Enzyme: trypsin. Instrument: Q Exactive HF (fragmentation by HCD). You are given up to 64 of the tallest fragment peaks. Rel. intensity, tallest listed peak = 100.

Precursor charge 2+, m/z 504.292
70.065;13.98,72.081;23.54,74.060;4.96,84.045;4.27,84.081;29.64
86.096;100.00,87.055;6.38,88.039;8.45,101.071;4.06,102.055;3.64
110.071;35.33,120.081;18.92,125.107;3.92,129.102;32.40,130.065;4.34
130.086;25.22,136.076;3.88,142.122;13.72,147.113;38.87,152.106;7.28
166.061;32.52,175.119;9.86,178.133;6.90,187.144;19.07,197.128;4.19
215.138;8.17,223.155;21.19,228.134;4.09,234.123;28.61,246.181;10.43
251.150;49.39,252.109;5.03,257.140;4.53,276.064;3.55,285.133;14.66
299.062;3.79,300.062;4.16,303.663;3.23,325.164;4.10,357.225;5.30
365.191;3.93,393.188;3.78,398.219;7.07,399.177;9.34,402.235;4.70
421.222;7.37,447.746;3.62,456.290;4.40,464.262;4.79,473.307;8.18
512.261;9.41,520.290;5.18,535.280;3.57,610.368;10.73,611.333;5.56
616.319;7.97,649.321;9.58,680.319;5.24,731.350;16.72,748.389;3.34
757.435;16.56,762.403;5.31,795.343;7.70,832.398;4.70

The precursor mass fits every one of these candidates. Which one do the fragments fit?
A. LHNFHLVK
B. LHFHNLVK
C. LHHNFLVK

LHFHNLVK, labeled B.

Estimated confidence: 99%
Explained peaks:
| m/z | ion |
|---|---|
| 86.10 | L/I immonium |
| 251.15 | b2 |
| 147.11 | y1 |
| 110.07 | H immonium |
| 129.10 | y1-H2O |
| 84.08 | K-NH3 immonium |
| 130.09 | y1-NH3 |
| 72.08 | V immonium |
| 223.16 | a2 |
| 120.08 | F immonium |
| 757.44 | y6 |
| 285.13 | int. HF |
| 610.37 | y5 |
| 246.18 | y2 |
| 649.32 | b5 |
| 512.26 | int. FHNL |
| 399.18 | int. FHN |
| 473.31 | y4 |
| 398.22 | b3 |
| 87.06 | N immonium |
| 762.40 | b6 |
| 252.11 | int. HN |
| 464.26 | int. HNLV |
| 257.14 | int. HF-CO |
| 325.16 | b5²⁺ |
| 228.13 | int. NL |
| 365.19 | int. HNL |
| 447.75 | y7²⁺ |
| 535.28 | b4 |
Probable co-eluting peptide: LTDC[Carbamidomethyl]VVM[Oxidation]R [z=2] - y1 175.12, b2 215.14, y3 421.22, y4 520.29, y5 680.32, y6 795.34